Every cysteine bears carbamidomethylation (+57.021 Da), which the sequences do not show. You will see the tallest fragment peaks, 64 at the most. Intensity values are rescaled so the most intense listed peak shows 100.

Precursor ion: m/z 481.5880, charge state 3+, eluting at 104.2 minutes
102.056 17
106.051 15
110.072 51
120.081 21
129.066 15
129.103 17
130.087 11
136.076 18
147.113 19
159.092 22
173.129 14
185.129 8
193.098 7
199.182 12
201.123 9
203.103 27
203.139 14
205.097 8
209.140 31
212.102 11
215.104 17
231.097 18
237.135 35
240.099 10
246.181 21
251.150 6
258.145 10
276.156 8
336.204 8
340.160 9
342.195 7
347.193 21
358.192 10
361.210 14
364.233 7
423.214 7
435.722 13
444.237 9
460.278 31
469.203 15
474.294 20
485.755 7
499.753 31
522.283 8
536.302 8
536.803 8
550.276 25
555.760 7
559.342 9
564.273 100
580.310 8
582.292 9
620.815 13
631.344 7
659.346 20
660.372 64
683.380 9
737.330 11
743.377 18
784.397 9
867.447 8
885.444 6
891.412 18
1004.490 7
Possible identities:
  HVVWHPNQELLA | 0.99
Modifications: none
Error: -3.1 ppm
Explained intensity: 40%
Cleavages seen: 8 of 11
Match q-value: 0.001
Protein match: Probable cytosolic iron-sulfur protein assembly protein CIAO1 (CIAO1, A0A8V0ZD81)
Taxon: Gallus gallus
Precursor neutral mass: 1441.742 Da
Termini: one end was not made by the enzyme
Stretches of unproven order: H1-V2, P6-N7, L11-A12
Fragment ions: 564.273 (b9++) | 110.072 (H immonium) | 237.135 (b2) | 499.753 (b8++) | 209.140 (a2) | 159.092 (W immonium) | 659.346 (b5) | 102.056 (E immonium) | 469.203 (PNQE internal) | 203.139 (y2) | 620.815 (b10++) | 435.722 (b7++) | 582.292 (PNQEL internal) | 340.160 (PNQ internal) | 336.204 (b3) | 522.283 (b4) | 185.129 (y2-H2O) | 631.344 (a5) | 555.760 (b9-NH3++) | 423.214 (VWH internal)

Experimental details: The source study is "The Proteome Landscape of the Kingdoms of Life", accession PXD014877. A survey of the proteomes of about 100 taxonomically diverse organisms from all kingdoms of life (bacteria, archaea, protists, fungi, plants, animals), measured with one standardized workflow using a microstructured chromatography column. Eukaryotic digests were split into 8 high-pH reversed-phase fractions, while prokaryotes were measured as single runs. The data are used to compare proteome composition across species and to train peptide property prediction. The sample: organism: Gallus gallus; fraction: high-pH fraction 7. The protein sample was treated with trypsin for digestion. Mass spectrometer: Q Exactive. Fragmentation method: HCD.